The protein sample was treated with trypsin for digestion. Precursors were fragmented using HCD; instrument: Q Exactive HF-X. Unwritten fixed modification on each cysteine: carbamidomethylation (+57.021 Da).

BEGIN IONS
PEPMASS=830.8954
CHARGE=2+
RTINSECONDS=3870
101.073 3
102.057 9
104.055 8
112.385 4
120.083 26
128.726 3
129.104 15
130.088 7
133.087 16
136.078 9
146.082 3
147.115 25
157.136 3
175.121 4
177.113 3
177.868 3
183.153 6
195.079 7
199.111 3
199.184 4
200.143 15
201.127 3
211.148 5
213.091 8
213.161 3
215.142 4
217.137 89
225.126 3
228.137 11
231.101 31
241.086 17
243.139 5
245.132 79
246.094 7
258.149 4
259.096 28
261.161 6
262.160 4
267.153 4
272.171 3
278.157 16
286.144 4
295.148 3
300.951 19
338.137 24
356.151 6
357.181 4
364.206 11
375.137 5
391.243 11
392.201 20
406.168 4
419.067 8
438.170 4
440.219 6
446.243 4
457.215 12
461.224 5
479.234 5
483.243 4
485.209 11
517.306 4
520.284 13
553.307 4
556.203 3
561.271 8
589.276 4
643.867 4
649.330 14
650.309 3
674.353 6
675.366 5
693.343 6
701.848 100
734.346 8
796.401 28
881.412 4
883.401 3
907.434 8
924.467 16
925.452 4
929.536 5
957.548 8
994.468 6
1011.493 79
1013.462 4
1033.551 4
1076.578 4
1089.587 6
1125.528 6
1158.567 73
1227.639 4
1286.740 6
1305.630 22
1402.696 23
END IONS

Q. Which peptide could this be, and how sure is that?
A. EEPFFSQFEELMK
Posterior probability: 99%

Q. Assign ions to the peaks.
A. 101.073 (imm. Q); 102.057 (a1); 104.055 (imm. M); 120.083 (imm. F); 129.104 (y1-H2O); 130.088 (y1-NH3); 147.115 (y1); 215.142 (EL-CO internal); 217.137 (PF-CO internal); 225.126 (EL-H2O internal); 231.101 (a2); 241.086 (b2-H2O); 243.139 (EL internal); 245.132 (PF internal); 259.096 (b2); 267.153 (FF-CO internal); 278.157 (y2); 295.148 (FF internal); 338.137 (b3-H2O); 356.151 (b3); 391.243 (y3); 392.201 (PFF internal); 406.168 (FEE internal); 479.234 (PFFS internal); 485.209 (b4-H2O); 520.284 (y4); 649.330 (y5); 701.848 (y11^2+); 796.401 (y6); 907.434 (y7-NH3); 924.467 (y7); 994.468 (y8-NH3); 1011.493 (y8); 1158.567 (y9); 1305.630 (y10); 1402.696 (y11)

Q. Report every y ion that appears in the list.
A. y1, y2, y3, y4, y5, y6, y7, y8, y9, y10 and y11.